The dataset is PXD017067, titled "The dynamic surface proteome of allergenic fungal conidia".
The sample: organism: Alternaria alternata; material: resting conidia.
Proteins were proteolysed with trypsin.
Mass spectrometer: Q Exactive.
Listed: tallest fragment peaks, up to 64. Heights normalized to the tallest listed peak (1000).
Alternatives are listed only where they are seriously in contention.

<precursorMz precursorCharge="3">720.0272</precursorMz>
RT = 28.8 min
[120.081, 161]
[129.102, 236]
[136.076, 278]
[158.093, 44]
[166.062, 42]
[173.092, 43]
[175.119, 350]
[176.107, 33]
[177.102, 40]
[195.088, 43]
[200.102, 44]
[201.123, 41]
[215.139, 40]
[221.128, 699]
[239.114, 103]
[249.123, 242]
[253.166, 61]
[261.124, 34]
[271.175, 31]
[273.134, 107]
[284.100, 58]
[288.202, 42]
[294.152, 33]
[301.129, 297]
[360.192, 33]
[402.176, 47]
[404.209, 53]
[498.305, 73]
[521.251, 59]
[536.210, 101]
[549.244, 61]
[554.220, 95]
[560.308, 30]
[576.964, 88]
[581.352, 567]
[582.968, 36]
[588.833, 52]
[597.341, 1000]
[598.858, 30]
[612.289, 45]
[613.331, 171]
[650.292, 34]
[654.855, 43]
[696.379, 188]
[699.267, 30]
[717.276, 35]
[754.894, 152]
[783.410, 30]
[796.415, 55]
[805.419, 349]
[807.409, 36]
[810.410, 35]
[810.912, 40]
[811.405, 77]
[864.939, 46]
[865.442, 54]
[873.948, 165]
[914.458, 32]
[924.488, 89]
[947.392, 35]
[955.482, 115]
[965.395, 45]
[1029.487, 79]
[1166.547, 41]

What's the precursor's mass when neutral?
The expression (m/z − 1.00728) × 3 evaluates to 2157.060 Da.

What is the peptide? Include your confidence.
TFYHTAEDIRIDDGHVLR [99%]

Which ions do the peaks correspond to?
120.081 = imm(F); 136.076 = imm(Y); 158.093 = y1-NH3; 173.092 = internal TA; 175.119 = y1; 195.088 = internal GH; 221.128 = a2; 239.114 = internal HT; 249.123 = b2; 271.175 = y2-NH3; 273.134 = internal YH-CO; 288.202 = y2; 301.129 = internal YH; 402.176 = internal YHT; 498.305 = internal DIRI; 521.251 = a4; 549.244 = b4; 581.352 = y5; 582.968 = y15+++; 588.833 = y10-NH3++; 597.341 = y10++; 650.292 = b5; 654.855 = y11++; 696.379 = y6; 754.894 = y13++; 796.415 = y14-H2O++; 805.419 = y14++; 811.405 = y7; 864.939 = y15-H2O++; 865.442 = y15-NH3++; 873.948 = y15++; 924.488 = y8; 947.392 = b8-H2O; 955.482 = y16++; 965.395 = b8